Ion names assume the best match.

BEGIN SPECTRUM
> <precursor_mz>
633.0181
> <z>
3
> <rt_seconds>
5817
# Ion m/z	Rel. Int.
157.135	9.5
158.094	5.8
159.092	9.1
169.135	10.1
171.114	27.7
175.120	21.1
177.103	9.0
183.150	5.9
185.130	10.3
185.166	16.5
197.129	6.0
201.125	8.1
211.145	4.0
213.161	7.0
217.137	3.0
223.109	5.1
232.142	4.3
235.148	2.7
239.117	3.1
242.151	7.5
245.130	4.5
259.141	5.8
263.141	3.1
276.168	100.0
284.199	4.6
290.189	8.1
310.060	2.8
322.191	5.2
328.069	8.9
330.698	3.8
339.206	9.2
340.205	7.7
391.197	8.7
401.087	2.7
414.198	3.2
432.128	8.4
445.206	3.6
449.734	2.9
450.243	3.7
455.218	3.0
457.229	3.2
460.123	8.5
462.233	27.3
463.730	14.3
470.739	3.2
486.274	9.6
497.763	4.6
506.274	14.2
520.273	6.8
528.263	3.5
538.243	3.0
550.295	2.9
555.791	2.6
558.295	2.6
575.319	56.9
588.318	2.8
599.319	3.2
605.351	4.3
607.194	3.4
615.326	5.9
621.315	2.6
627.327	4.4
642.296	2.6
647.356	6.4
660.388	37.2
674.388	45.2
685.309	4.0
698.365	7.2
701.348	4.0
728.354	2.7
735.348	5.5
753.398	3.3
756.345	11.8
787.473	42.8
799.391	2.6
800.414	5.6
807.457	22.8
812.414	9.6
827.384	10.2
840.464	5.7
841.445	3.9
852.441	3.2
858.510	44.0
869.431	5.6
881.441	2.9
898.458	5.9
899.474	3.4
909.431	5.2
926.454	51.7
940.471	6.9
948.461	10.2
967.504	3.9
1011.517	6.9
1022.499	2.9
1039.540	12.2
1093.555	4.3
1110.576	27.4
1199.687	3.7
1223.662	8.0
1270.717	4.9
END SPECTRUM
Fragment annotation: internal IA-CO at 157.135 | y1-NH3 at 158.094 | b2 at 171.114 | y1 at 175.120 | internal IA at 185.130 | internal LV-CO at 185.166 | internal LV at 213.161 | y4-NH3++ at 223.109 | internal TH at 239.117 | b3 at 242.151 | y2-NH3 at 259.141 | y2 at 276.168 | internal ALV at 284.199 | y3 at 391.197 | y4-NH3 at 445.206 | b9-NH3++ at 455.218 | y4 at 462.233 | b9++ at 463.730 | b10++ at 520.273 | b11++ at 555.791 | y5-NH3 at 558.295 | y5 at 575.319 | b6 at 627.327 | y6 at 674.388 | b7 at 698.365 | y7 at 787.473 | b8 at 812.414 | y8 at 858.510 | a9 at 898.458 | b9-NH3 at 909.431 | b9 at 926.454 | b10 at 1039.540 | b11-NH3 at 1093.555 | b11 at 1110.576 | y11 at 1199.687 | b12 at 1223.662 | y12 at 1270.717
Peptide call: VAAFTHANNIALVIADTR - near certain
Chemical formula: C84H137N25O25; Precursor error: +5.6 ppm; Explained intensity: 62%; Bonds covered: 14 of 17; Species: Bombyx mori; Measured neutral mass: 1896.032 Da

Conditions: Species sampled: Bombyx mori. Sample conditions: material: whole animal; time: egg, freshly laid (white); stage: egg. Proteolytic enzyme: trypsin. The fragmentation method was HCD, and the measurements were made on Orbitrap Exploris 480.